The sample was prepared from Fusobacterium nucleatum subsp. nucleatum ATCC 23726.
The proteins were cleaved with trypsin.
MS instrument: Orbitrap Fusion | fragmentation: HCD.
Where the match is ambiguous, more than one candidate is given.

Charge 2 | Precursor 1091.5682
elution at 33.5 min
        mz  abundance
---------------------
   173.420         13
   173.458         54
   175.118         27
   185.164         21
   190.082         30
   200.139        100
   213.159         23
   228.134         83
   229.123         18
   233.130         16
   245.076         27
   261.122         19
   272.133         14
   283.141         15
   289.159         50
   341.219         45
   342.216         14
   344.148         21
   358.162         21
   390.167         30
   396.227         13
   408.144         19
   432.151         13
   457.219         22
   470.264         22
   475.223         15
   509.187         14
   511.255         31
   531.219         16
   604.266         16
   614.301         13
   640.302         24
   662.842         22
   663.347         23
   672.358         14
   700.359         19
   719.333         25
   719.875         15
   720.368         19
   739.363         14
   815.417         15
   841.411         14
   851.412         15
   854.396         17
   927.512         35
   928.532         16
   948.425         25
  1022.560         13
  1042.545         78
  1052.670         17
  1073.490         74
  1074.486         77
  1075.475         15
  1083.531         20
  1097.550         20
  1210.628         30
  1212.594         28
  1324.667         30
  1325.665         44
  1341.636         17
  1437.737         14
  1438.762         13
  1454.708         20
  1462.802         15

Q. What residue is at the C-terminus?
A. Asparagine, N.

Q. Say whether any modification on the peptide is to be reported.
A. No, none.

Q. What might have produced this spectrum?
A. NILEETKVDPANIDEVIVGN
Confidence: high, 99%

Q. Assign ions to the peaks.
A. y2 = 190.082, b2 = 228.134, b3 = 341.219, b4 = 470.264, b6 = 700.359, b8 = 927.512, b9 = 1042.545, b11 = 1210.628, b12 = 1324.667, b12++ = 662.842, b13 = 1437.737, b15++ = 841.411, a2 = 200.139, a6 = 672.358, internal PAN = 283.141, internal IDE = 358.162, b12++ isotope = 663.347, b12 isotope = 1325.665

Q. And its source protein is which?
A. Acetyl-CoA C-acetyltransferase (atoB, D5RE94), residues 36 to 55.

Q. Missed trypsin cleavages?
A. Number missed: 1, directly after K7.

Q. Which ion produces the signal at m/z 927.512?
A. Ion: b8. m/z: 927.512. Corresponds to the first 8 residues (NILEETKV), charge 1+.